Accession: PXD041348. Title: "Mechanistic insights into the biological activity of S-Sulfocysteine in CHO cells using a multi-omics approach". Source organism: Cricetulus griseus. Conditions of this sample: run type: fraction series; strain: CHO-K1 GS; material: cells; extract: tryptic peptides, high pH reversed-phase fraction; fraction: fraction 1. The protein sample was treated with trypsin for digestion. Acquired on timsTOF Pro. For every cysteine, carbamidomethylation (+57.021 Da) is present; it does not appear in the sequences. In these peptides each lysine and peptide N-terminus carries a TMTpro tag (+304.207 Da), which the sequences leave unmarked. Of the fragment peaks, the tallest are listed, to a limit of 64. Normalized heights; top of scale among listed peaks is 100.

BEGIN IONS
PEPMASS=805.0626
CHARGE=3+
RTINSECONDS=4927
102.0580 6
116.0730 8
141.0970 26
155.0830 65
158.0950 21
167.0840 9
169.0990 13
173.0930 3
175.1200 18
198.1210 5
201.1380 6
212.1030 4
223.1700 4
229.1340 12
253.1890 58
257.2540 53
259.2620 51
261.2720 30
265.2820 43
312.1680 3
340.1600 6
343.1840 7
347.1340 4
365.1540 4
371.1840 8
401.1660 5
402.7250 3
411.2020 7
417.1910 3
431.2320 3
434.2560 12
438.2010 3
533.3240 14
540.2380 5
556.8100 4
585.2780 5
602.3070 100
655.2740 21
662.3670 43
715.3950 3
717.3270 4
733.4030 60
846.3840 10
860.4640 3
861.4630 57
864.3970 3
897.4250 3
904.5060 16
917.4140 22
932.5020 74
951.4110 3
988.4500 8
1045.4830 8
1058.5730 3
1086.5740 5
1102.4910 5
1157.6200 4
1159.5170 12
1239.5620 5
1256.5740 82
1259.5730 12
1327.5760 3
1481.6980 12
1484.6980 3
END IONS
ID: EVEAAGAPGAPGGGAAEDPAQMR
Match confidence: confident
Precursor error: -0.2 ppm
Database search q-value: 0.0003
Protein: Metadherin (Mtdh, A0A8C2QFL3)
Location: 90-112
Neutral mass: 2412.166 Da
Assigned peaks: 602.3070 = y5 | 1256.5740 = y13 | 932.5020 = b7 | 155.0830 = int. PG | 733.4030 = b4 | 861.4630 = b6 | 662.3670 = b3 | 917.4140 = y8 | 158.0950 = y1-NH3 | 175.1200 = y1 | 904.5060 = a7 | 533.3240 = b2 | 169.0990 = int. AP | 1159.5170 = y12 | 1481.6980 = y16 | 434.2560 = b1 | 846.3840 = y7 | 1045.4830 = y10 | 988.4500 = y9 | 340.1600 = int. PGGGA | 1102.4910 = y11 | 585.2780 = y5-NH3 | 1086.5740 = b9 | 212.1030 = int. PGG | 1157.6200 = b10 | 717.3270 = y6 | 417.1910 = y3-NH3 | 715.3950 = b4-H2O | 1058.5730 = a9